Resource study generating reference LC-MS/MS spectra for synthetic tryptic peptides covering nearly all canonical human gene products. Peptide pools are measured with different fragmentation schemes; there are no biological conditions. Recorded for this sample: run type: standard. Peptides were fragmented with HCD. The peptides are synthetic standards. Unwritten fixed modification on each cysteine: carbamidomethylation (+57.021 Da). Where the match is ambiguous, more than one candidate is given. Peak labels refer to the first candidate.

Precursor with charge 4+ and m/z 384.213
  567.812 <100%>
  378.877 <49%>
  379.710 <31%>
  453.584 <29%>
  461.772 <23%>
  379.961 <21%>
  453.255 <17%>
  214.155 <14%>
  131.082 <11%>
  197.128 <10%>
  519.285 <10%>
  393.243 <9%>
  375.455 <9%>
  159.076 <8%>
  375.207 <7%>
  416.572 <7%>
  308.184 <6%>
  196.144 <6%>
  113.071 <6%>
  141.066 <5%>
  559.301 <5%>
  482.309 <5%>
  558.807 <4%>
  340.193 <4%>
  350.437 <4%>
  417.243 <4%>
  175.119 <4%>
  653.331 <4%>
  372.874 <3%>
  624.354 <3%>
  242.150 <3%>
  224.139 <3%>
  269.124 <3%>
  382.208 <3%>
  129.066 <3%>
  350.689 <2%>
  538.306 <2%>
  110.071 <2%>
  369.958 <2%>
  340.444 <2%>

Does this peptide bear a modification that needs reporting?
None to report.

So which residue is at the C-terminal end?
Residue: arginine (R).

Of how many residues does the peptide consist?
It has 13 residues.

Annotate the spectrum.
175.119	y1 +R
482.309	y4 +PPL
393.243	y6(2+) +FR
461.772	y7(2+) +H
308.184	y7(3+)
519.285	y8(2+) +D
567.812	y9(2+) +P
378.877	y9(3+)
624.354	y10(2+) +I
416.572	y10(3+)
369.958	y12(4+) +TQ
159.076	b2 +GT
453.255	y7-17(2+)
558.807	y9-18(2+)
559.301	y9-17(2+)
141.066	b2-18
269.124	b3-18
382.208	b4-18
131.082	a2
379.710	parent-18(4+)
214.155	internal QI-28
242.150	internal QI
110.071	H immonium
379.961	parent-18(4+)+i

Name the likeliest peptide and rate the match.
GTQIPDHFRPPLR
Certainty: 99%